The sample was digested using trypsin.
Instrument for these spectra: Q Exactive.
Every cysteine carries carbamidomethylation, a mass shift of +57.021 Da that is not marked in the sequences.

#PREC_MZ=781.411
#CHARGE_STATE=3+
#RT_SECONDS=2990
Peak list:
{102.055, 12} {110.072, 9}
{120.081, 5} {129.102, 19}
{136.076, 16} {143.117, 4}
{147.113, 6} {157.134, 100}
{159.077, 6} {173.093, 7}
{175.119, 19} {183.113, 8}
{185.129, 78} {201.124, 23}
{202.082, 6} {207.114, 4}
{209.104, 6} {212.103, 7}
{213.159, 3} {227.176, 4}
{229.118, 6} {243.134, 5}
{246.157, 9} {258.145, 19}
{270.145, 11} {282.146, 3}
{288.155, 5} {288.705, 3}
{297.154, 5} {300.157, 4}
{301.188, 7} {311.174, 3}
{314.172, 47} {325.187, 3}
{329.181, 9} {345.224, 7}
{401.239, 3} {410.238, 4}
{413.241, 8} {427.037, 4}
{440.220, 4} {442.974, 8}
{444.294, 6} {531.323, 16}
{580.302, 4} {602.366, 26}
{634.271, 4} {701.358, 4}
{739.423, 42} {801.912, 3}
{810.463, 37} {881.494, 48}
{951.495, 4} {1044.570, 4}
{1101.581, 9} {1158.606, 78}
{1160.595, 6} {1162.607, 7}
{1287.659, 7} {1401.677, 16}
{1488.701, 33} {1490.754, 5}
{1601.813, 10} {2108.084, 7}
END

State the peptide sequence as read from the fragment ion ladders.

Precursor m/z = 781.411, charge = 3+, neutral mass = 2341.211 Da.

y ladder, starting at 19.018 for water plus a proton, read from the C-terminus:
y1 175.119: +156.101 = R
y2 246.157: +71.038 = A
y3 345.224: +99.067 = V
y4 444.294: +99.070 = V
y5 531.323: +87.029 = S
y6 602.366: +71.043 = A
y7 739.423: +137.057 = H
y8 810.463: +71.040 = A
y9 881.494: +71.031 = A
y10 1044.570: +163.076 = Y
y11 1101.581: +57.011 = G
y12 1158.606: +57.025 = G
y13 1287.659: +129.053 = E
y? 1601.813: +314.154 = possibly Q + W (order not shown)
From: last y ion; to: whole peptide (MH+); difference: 740.41 = unidentified residues

With a proton (1.007) as the starting point, the b ladder from the N-terminus reads:
b2 185.129: +184.122 = possibly A + L/I (order not shown)
b3 314.172: +129.043 = E
b4 413.241: +99.069 = V

From b 413.241, y 1601.813 and the neutral mass: 328.17 = unidentified residues

That gives <184.122>EV<328.17><314.154>EGGYAAHASVVAR; these steps do not settle the rest.

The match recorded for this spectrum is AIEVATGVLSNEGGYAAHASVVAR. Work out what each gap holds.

Gap 184.122 -> AI (184.121)
Gap 328.17 -> ATGV (328.175)
Gap 314.154 -> LSN (314.159)
Peptide mass: 2341.203 Da (calculated).

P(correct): 0.99
Fragment ions: 175.119: y1+; 246.157: y2+; 345.224: y3+; 444.294: y4+; 531.323: y5+; 602.366: y6+; 739.423: y7+; 810.463: y8+; 881.494: y9+; 1044.570: y10+; 1101.581: y11+; 1158.606: y12+; 1287.659: y13+; 1401.677: y14+; 701.358: y14++; 1488.701: y15+; 1601.813: y16+; 185.129: b2+; 314.172: b3+; 413.241: b4+; 157.134: a2+; 159.077: TG internal; 173.093: AT internal; 183.113: LS-H2O internal; 201.124: LS internal; 202.082: SN internal; 209.104: AH internal; 213.159: VL internal; 229.118: EV internal; 243.134: IE internal; 258.145: TGV internal; 282.146: EVA-H2O internal; 300.157: EVA internal; 329.181: VATG internal; 102.055: imm(E); 110.072: imm(H); 136.076: imm(Y)